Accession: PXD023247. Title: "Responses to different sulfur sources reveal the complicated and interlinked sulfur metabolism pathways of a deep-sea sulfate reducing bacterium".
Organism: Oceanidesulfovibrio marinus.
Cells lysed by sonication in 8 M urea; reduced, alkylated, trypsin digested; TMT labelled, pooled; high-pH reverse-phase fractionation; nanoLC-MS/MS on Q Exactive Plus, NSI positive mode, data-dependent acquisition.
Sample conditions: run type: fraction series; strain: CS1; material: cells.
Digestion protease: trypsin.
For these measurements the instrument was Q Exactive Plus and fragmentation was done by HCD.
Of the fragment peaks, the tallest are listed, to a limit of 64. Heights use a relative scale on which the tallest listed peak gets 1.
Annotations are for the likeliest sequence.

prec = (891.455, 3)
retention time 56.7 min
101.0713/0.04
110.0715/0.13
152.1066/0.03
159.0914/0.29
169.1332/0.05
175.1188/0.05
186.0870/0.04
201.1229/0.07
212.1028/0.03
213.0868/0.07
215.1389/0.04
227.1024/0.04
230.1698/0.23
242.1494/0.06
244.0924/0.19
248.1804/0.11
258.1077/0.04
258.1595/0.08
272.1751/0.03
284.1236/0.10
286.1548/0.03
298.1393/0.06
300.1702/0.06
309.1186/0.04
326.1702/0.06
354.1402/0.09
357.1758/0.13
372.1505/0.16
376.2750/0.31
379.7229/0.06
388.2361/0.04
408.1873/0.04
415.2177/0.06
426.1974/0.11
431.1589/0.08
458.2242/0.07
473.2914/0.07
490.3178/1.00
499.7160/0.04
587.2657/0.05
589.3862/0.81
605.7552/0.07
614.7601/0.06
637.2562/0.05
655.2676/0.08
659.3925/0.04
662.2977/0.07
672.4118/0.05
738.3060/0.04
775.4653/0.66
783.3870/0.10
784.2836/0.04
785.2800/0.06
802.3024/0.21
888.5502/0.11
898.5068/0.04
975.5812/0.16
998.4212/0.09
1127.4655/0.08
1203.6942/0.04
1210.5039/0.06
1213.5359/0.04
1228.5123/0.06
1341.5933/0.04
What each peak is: 376.2750 y1 +K(+229.16) | 490.3178 y2 +N | 589.3862 y3 +V | 775.4653 y4 +W | 388.2361 y4^2 | 888.5502 y5 +L | 975.5812 y6 +S | 1203.6942 y8 +DL | 258.1077 b3 +EGA | 372.1505 b4 +N | 655.2676 b7 +PAD | 802.3024 b8 +M(+15.99) | 998.4212 b10 +PV | 1127.4655 b11 +E | 1228.5123 b12 +T | 1341.5933 b13 +L | 473.2914 y2-NH3 | 379.7229 y4-NH3^2 | 354.1402 b4-H2O | 637.2562 b7-H2O | 738.3060 b8-CH4SO | 785.2800 b8-NH3 | 1210.5039 b12-H2O | 186.0870 internal-AN | 201.1229 internal-LS | 212.1028 internal-NP | 215.1389 internal-TL | 242.1494 internal-LQ | 244.0924 internal-QD | 258.1595 internal-WV-CO | 272.1751 internal-LW-CO | 284.1236 internal-PAD | 286.1548 internal-WV | 300.1702 internal-LW | 326.1702 internal-PVE | 357.1758 internal-LQD | 431.1589 internal-PADM(+15.99) | 458.2242 internal-TLQD | 101.0713 imm(Q) | 159.0914 imm(W) | 230.1698 intact tag
Proposed peptide: EGANPADM(+15.99)PVETLQDLSLWVNK(+229.16) 99%
Formula: C114[13C]4H187N28[15N]O39S
Calculated mass: 2671.3366 Da
Intensity explained: 81%
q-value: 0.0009
Observed mass: 2671.343 Da
Order not fixed by the main ion series: E1-A3, P5-D7, P9-V10, D15-L16